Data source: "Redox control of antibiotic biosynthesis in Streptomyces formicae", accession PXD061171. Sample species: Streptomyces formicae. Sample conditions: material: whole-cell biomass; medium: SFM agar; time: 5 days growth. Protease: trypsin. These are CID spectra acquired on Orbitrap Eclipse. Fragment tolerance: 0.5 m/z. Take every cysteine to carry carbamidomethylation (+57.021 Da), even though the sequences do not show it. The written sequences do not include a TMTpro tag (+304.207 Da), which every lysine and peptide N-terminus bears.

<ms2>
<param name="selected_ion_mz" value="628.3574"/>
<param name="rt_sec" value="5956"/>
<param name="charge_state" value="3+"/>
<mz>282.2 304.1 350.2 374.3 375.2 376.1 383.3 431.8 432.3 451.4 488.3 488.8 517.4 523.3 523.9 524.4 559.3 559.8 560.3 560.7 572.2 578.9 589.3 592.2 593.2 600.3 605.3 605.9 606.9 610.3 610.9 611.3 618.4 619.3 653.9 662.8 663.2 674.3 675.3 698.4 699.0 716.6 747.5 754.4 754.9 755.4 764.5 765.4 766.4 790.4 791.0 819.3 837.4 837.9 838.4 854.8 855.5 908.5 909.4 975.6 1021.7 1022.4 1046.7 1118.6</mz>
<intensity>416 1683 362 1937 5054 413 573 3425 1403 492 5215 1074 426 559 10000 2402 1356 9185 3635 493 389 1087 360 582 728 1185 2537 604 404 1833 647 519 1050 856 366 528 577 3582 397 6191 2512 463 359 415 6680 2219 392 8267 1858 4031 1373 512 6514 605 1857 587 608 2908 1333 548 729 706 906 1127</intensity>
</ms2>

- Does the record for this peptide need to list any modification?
  No, none.

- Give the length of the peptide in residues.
  14 residues in total.

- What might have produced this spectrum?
  1. IVTFPLAYDALAER, almost certain, 99%

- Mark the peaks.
  y2+ +ER = 304.1; y3+ +A = 375.2; y4+ +L = 488.3; y5+ +A = 559.3; y6+ +D = 674.3; y7+ +Y = 837.4; y8+ +A = 908.5; y10+ +PL = 1118.6; y10++ = 559.8; b2+ +IV = 517.4; b3+ +T = 618.4; b4+ +F = 765.4; b5++ +P = 431.8; b6+ +L = 975.6; b7+ +A = 1046.7; b7++ = 523.9; b8++ +Y = 605.3; b9++ +D = 662.8; b10++ +A = 698.4; b11++ +L = 754.9; b12++ +A = 790.4; b3-H2O+ = 600.3; b4-H2O+ = 747.5; b9-H2O++ = 653.9; y3+ M+1 = 376.1; y6+ M+1 = 675.3; b4+ M+1 = 766.4; y8+ M+1 = 909.4

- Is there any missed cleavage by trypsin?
  None present.

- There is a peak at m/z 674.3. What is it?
  It is y6+ at m/z 674.3: the last 6 residues (DALAER), charge 1+.

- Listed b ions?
  b2, b3, b4, b5, b6, b7, b8, b9, b10, b11 and b12.

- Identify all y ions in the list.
  y2, y3, y4, y5, y6, y7, y8 and y10.